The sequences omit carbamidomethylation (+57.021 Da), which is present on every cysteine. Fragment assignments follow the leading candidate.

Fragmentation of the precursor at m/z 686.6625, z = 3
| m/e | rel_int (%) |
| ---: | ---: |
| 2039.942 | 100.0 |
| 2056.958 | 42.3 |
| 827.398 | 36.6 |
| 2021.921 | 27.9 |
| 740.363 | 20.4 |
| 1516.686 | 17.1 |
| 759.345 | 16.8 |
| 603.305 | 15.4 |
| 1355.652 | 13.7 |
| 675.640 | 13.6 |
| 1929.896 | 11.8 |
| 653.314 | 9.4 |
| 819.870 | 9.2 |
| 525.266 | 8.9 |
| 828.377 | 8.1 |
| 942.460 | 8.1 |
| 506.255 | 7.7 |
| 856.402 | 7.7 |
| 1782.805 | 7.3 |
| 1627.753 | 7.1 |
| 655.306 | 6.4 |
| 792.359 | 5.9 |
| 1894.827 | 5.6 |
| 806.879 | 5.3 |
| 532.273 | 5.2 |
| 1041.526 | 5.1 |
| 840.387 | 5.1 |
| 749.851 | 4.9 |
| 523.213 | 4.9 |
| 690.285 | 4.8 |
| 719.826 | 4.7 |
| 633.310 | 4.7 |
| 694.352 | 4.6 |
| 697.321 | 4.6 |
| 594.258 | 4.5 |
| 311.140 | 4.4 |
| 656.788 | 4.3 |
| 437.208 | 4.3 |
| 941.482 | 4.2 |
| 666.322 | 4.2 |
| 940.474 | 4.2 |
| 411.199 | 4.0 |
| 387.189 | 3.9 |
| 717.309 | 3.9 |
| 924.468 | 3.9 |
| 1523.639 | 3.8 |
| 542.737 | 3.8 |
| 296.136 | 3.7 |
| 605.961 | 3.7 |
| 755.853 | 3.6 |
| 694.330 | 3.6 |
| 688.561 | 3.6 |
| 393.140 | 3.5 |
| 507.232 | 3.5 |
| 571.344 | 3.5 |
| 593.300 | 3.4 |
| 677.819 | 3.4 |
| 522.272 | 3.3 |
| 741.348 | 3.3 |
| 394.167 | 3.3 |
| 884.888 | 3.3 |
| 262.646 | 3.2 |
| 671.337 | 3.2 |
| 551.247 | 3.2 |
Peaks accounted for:
  262.646 b5-H2O++
  296.136 internal SHA
  411.199 b4-H2O
  525.266 b5-NH3
  532.273 y4
  551.247 b9-NH3++
  603.305 y5
  653.314 b6-H2O
  671.337 b6
  694.330 y11++
  719.826 b12-NH3++
  740.363 y6
  749.851 y12-H2O++
  806.879 y13-NH3++
  819.870 b14-NH3++
  827.398 y7
  828.377 b14++
  840.387 b7-NH3
  940.474 y8
  941.482 y8 isotope
  1041.526 y9
  1516.686 y12
  1894.827 b16-NH3
  1929.896 y16
ID: QDGKIEWCTISHAEQQK
Match confidence: 99%
Competing matches: none in contention
Modified residues: only the fixed ones
Molecular formula: C87H136N26O30S
Monoisotopic mass: 2056.9636 Da
Explained intensity: 35%
Bonds covered: 10 of 16
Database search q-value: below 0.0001
Order not fixed by the main ion series: D2-I5, W7-C8, Q15-K17

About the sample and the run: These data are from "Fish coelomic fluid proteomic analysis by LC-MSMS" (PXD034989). Protease used: trypsin. Spectra were acquired on timsTOF Pro.